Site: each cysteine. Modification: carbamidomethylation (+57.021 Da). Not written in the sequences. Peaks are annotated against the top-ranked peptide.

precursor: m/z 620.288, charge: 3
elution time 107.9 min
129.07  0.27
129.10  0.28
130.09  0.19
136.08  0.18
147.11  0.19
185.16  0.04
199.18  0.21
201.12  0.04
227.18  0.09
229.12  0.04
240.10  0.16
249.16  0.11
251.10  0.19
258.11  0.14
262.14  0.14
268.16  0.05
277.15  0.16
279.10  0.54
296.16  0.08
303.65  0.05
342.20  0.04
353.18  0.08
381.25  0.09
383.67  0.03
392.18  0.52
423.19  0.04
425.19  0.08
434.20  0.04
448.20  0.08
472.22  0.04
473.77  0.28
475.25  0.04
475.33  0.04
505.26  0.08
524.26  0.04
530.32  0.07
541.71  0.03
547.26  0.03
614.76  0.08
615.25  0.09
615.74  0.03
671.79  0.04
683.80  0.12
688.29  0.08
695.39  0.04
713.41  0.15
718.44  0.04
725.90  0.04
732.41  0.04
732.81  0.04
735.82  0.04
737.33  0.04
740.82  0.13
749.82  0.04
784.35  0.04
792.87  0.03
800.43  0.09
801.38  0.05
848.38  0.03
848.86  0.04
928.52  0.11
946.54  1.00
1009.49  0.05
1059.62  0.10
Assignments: y1-H2O+ = 129.10; y1-NH3+ = 130.09; y1+ = 147.11; b2-H2O+ = 240.10; b2+ = 258.11; y2+ = 262.14; b3-H2O+ = 353.18; y4+ = 475.25; y10++ = 614.76; y11++ = 688.29; y12-H2O++ = 735.82; y6+ = 737.33; y13-NH3++ = 792.87; y13++ = 801.38
Putative IDs:
#1 EQLIFPEINFDNVDK plus a calcium ion in place of two protons (+37.947 Da), site not determined [90%]
Protein: Large ribosomal subunit protein uL5 (rplE, Q8DS25); Position in protein: 135-149; Neutral mass: 1857.842 Da

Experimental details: This one is from Streptococcus mutans serotype C. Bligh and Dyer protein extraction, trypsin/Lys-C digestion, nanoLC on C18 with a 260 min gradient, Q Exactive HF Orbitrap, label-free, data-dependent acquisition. The sample: material: cytoplasmic membrane; medium: Terleckyj defined medium; genotype: srtA deletion. The protease used was trypsin. The instrument was Q Exactive HF.